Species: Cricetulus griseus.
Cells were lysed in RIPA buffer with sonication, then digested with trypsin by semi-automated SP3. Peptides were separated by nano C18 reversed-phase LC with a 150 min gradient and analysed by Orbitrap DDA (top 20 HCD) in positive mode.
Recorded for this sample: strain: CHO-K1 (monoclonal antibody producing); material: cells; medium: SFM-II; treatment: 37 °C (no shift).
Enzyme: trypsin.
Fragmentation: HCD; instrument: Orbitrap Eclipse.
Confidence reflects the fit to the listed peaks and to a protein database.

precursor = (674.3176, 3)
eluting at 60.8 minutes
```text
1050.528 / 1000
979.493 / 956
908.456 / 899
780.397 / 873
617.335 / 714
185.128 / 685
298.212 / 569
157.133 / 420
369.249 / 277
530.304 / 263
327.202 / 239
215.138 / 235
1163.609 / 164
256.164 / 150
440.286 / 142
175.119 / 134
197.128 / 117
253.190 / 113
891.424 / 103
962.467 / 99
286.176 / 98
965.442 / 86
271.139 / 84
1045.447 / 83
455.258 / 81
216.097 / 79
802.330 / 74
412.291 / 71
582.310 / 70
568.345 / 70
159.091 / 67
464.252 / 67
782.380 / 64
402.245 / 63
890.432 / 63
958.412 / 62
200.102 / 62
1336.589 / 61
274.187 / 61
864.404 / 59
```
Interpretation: EISQQVANWTEDEDTKK [probable, 90%]
Mods: none; Molecular formula: C85H133N23O34; Calculated monoisotopic mass: 2019.9385 Da; Precursor error: -3.7 ppm; Intensity explained: 6%; Bond coverage: 4 of 16; Order not shown by the fragments: E1-Q4, Q5-V6, A7-W9, E11-K17
Peak annotations:
864.404 → y7
965.442 → y8
1336.589 → y11
782.380 → y13^2
215.138 → a2
159.091 → imm(W)
Probably co-isolated: ALIAAQYSGAQVR (2+), giving y1 175.119, b2 185.128, y2 274.187, b3 298.212, b4 369.249, y3 402.245, b5 440.286, y5 530.304, b6 568.345, y6 617.335, y7 780.397, y8 908.456, y9 979.493, y10 1050.528, y11 1163.609